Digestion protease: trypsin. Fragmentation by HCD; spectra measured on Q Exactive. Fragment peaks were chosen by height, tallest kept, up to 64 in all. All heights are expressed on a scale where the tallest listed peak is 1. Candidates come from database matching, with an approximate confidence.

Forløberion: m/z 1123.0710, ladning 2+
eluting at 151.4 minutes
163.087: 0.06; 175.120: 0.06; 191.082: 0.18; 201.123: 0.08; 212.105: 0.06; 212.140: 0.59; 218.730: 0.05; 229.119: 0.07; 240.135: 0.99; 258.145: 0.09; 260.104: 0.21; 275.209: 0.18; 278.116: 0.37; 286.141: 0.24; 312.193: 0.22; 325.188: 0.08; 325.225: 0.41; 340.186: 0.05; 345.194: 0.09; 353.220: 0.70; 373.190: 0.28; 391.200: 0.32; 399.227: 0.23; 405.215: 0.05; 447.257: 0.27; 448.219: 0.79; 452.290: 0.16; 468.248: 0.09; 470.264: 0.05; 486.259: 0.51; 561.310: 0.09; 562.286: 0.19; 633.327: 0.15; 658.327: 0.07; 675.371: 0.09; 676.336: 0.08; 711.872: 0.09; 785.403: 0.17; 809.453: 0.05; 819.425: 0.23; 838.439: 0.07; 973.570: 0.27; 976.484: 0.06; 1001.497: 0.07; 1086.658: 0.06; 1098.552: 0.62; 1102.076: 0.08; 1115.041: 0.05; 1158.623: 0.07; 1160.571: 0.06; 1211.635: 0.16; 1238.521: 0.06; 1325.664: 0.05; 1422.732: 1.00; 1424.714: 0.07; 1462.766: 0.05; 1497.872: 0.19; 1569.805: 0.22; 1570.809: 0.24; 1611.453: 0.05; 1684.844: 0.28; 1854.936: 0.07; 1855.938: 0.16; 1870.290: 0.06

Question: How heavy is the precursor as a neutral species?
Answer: In daltons, 2244.127, from (m/z − 1.00728) × 2.

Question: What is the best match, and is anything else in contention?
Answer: (+43.01)-FSLGLDFPNLPYYIDGDKK - 90%

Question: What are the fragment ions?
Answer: 1422.732 [y12] | 240.135 [internal-SLG-H2O] | 448.219 [b4] | 1098.552 [y9] | 278.116 [b2] | 391.200 [b3] | 373.190 [b3-H2O] | 1684.844 [y14] | 447.257 [y4] | 1570.809 [y13 13C] | 286.141 [internal-GLD] | 399.227 [internal-LGLD] | 1569.805 [y13] | 260.104 [b2-H2O] | 562.286 [y5] | 275.209 [y2] | 191.082 [b1] | 785.403 [y13++] | 1211.635 [y10] | 258.145 [internal-SLG] | 711.872 [y12++] | 675.371 [y6] | 561.310 [b5] | 676.336 [b6] | 201.123 [internal-SL] | 325.188 [internal-PNL] | 229.119 [internal-LD] | 838.439 [y7] | 1001.497 [y8] | 658.327 [b6-H2O] | 1854.936 [y16] | 212.105 [internal-PN] | 163.087 [a1] | 1325.664 [y11]

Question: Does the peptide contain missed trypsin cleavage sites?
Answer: 1 missed, following K18.